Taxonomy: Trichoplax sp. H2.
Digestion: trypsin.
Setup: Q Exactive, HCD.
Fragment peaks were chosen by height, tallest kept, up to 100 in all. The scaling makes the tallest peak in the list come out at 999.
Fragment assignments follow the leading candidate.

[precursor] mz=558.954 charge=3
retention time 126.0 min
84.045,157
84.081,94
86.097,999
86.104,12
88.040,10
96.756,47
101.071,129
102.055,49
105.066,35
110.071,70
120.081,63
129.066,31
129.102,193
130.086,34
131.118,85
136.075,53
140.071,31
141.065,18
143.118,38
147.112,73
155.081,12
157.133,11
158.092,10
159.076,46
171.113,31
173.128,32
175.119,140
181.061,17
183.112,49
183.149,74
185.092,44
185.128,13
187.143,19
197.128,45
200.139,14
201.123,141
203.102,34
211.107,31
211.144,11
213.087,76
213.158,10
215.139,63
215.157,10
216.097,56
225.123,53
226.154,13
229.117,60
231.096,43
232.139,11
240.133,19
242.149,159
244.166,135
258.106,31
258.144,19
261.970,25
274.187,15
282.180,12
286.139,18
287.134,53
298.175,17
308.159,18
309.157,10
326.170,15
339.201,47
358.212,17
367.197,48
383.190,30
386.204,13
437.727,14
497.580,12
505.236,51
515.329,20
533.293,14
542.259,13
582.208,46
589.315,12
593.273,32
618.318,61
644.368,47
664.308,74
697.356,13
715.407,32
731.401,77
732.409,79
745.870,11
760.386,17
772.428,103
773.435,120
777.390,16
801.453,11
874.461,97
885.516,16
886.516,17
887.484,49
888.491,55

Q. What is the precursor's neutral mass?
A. Take the m/z, subtract 1.00728, multiply what remains by 3, and you get 1673.840 Da.

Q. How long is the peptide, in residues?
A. It contains 16 residues.

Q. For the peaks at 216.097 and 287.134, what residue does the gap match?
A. The gap comes to 71.037. The residue that fits is alanine (A), residue mass 71.037.

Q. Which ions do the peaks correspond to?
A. 147.112 = y1 +K, 593.273 = y5, 664.308 = y6 +A, 777.390 = y7 +L, 874.461 = y8 +P, 437.727 = y8++, 216.097 = b2 +SQ, 287.134 = b3 +A, 386.204 = b4 +V, 129.102 = y1-H2O, 130.086 = y1-NH3, 200.139 = y2-H2O, 201.123 = y2-NH3, 542.259 = b6-H2O, 240.133 = int(AVS-H2O), 258.144 = int(AVS), 282.180 = int(PLA), 339.201 = int(IQP), 84.045 = Q-NH3 immonium, 84.081 = K-NH3 immonium, 86.097 = L/I immonium, 101.071 = Q immonium

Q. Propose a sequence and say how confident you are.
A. SQAVSSIQPLATC[+57.0215]NAK, probability 0.99

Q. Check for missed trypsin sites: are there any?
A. None.